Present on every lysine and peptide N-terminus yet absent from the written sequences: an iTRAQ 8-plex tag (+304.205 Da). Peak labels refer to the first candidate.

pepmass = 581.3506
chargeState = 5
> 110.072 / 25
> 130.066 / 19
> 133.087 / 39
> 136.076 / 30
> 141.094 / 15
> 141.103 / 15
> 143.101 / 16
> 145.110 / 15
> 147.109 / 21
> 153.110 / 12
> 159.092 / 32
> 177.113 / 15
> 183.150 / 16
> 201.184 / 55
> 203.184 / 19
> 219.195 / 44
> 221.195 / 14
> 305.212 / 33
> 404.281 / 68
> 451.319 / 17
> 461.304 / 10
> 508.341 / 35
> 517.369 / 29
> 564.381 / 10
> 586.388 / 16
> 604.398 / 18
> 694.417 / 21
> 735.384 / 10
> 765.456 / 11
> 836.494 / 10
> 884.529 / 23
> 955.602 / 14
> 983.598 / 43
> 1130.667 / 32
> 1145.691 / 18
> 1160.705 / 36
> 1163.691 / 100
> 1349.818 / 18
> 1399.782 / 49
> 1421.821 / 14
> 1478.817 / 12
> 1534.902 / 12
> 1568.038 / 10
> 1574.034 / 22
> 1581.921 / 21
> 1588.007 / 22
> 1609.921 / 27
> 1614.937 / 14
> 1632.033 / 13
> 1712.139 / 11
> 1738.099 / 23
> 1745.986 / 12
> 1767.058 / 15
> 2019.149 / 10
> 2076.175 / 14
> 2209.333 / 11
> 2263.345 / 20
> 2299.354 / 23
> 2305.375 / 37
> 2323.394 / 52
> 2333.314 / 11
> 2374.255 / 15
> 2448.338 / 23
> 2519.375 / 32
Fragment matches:
451.32	y1
508.34	y2
694.42	y3
765.46	y4
836.49	y5
2299.35	y13
404.28	b1
517.37	b2
604.40	b3
2209.33	b13
586.39	b3-H2O
159.09	Imm-W
305.21	intact tag
Top candidate: VLSPADKTN(deam)VKAAWGK (85%)
Error: -6.8 ppm
Matched intensity: 22%
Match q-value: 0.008
Protein: Hemoglobin subunit alpha (HBA1, P69905)
Residues: 2-17
Protein's organism: Homo sapiens

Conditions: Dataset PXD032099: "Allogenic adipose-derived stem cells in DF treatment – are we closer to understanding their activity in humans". This one is from Homo sapiens. The sample: material: wound scraping; clinical group: neuropathic diabetic foot ulcer. Enzyme used for proteolysis: trypsin. Run on Q Exactive. Multiply charged fragments may be listed at their singly charged m/z, since the data were charge-deconvoluted.